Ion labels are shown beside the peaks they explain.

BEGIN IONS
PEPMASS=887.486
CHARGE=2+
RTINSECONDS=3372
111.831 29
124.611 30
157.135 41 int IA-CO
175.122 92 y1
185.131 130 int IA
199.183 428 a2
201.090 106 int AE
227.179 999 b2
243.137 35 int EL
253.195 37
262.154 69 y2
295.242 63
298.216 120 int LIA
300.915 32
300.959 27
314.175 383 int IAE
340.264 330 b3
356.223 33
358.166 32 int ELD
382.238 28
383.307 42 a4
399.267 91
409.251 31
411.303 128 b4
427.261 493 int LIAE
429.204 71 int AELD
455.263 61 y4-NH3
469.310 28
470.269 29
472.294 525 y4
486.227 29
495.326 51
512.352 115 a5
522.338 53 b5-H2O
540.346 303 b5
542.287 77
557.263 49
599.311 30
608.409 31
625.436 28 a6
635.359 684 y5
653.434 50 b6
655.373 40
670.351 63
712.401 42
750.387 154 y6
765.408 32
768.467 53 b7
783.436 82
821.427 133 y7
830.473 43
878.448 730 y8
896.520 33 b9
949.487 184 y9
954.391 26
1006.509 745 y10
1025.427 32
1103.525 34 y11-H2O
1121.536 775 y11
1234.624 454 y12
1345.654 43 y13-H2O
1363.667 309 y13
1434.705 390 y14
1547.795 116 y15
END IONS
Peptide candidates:
1. ILIAELDGAGADYPLSR: 0.99
PTMs: none
Elemental formula: C79H128N20O26
Monoisotopic mass: 1772.9309 Da
Explained intensity: 90%
Backbone bonds with an ion: 14 of 16

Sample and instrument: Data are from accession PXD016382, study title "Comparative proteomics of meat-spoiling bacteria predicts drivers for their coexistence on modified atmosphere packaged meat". Conditions of this sample: material: bacterial cells; medium: meat simulation medium; time: exponential growth phase. Proteins were proteolysed with trypsin. How were the spectra acquired? On Q Exactive HF-X, using HCD.